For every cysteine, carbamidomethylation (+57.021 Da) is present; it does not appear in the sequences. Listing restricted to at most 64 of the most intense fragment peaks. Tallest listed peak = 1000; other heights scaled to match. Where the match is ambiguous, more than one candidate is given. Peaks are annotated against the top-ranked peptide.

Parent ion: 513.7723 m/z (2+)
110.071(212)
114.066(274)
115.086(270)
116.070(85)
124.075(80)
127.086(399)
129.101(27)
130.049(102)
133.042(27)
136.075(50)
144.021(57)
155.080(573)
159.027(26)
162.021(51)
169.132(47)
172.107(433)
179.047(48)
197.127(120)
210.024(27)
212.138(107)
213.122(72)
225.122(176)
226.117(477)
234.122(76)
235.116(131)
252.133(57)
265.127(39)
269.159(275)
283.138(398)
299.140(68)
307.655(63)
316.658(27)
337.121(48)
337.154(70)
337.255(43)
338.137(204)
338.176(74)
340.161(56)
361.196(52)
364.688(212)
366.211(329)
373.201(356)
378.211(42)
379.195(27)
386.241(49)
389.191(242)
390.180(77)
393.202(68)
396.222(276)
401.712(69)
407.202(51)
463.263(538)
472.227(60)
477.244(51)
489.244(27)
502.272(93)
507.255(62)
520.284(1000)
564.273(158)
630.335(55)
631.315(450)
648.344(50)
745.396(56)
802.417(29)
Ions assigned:
  269.159 y2
  366.211 y3
  463.263 y4
  520.284 y5
  648.344 y6
  745.396 y7
  373.201 y7++
  802.417 y8
  401.712 y8++
  225.122 b2
  379.195 b4
  507.255 b5
  564.273 b6
  631.315 y6-NH3
  364.688 y7-NH3++
  393.202 y8-NH3++
  489.244 b5-H2O
  197.127 a2
  127.086 internal GP-CO
  155.080 internal GP
  226.117 internal PQ
  235.116 internal PH
  252.133 internal GPP
  283.138 internal GPQ
  340.161 internal GPQG
  389.191 internal GPPH
  396.222 internal LGPQ
  477.244 internal PQGPP
  110.071 immonium H
Sequence: [Gln->pyro-Glu]-QLGPQGPPHL
P(correct): 0.99
Mods: cyclisation to pyroglutamate on the N-terminus
Molecular formula: C47H71N13O13
Monoisotopic mass: 1025.5294 Da
Error: +0.6 ppm
Explained intensity: 70%
Bond coverage: 7 of 9
Protein: Gastrin (GAST, P01350)
Residues: 59-68

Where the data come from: Organism(s): Homo sapiens. Sample conditions: material: urine; clinical group: healthy; extract: endogenous peptide fraction (ultrafiltrate); fraction: fraction 3-5; method: LC-MS/MS, Q Exactive. Spectra were acquired by HCD fragmentation.